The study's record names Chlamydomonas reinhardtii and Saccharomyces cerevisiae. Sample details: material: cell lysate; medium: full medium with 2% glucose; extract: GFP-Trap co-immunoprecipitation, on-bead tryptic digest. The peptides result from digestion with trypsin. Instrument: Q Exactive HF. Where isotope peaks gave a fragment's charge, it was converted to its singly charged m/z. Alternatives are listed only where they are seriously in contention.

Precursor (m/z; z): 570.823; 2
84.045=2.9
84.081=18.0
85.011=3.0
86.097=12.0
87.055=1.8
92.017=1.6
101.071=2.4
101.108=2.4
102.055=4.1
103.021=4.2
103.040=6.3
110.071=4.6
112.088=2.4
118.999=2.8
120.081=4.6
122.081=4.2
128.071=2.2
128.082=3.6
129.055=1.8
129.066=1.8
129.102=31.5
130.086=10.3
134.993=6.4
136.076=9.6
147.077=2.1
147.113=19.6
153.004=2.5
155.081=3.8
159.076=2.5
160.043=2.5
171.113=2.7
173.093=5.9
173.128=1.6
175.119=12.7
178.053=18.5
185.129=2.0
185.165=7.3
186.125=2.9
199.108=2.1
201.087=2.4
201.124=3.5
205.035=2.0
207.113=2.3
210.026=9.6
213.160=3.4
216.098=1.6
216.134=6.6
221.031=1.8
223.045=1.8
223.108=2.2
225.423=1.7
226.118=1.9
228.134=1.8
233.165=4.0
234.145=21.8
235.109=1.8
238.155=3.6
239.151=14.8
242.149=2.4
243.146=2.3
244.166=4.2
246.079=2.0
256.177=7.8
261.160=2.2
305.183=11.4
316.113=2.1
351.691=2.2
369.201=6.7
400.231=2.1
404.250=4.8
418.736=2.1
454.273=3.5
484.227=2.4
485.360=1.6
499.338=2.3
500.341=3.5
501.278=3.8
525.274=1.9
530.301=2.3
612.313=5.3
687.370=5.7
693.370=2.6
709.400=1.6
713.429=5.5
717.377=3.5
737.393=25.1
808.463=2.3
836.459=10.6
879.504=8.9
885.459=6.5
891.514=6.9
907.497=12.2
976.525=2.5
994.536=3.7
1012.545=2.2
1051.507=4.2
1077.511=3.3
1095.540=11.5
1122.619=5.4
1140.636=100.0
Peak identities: precursor 1140.636; y1-H2O 129.102; b7 737.393; y2 234.145; y1 147.113; imm K-NH3 84.081; b2-NH3 239.151; b9 907.497; y3 305.183; b8 836.459; y1-NH3 130.086; a9 879.504; b2 256.177; b7^2+ 369.201; y2-H2O 216.134; y9 885.459; y7 687.370; y4 404.250; imm E 102.055; b10 994.536; b4 454.273; imm E-H2O 84.045; b10-H2O 976.525; imm K 101.108; imm R-NH3 112.088; a8 808.463; b8^2+ 418.736; a7 709.400
Interpretation: VRPTPGEVASK
Estimated confidence: 99%
Could also be: none found
PTMs: none
Elemental formula: C49H85N15O16
Calculated mass: 1139.6299 Da
Explained intensity: 56%
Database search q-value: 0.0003
Protein's organism: Saccharomyces cerevisiae
Observed mass: 1139.631 Da